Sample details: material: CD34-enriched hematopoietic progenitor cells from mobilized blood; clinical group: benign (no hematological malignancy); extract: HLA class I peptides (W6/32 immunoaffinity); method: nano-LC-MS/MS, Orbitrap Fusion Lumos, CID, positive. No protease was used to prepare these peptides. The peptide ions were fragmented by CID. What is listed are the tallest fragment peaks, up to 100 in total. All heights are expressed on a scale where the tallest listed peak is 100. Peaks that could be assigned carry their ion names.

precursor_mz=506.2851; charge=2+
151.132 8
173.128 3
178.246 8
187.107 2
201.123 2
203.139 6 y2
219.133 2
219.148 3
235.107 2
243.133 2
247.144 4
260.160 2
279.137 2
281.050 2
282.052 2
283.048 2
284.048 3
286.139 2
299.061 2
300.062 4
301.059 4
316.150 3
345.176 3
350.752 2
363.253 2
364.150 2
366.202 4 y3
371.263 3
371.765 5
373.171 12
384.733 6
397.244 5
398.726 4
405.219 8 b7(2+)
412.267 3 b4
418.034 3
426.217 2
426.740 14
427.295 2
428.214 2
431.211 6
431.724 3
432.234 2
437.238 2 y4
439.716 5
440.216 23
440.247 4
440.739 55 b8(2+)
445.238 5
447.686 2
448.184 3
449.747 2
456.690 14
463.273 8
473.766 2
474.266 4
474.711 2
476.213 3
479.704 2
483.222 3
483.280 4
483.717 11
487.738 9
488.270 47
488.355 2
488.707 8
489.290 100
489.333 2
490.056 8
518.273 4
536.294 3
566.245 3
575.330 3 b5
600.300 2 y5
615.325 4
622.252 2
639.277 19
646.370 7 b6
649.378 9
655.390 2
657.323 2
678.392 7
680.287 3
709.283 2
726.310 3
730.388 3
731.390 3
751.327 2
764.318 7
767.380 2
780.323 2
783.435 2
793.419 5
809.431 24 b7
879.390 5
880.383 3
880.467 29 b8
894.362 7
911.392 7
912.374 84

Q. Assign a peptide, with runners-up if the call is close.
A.
#1 ARAIYAYAL: confident, 99%

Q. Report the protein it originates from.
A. Pre-mRNA-processing factor 6 (PRPF6, O94906), residues 559 to 567.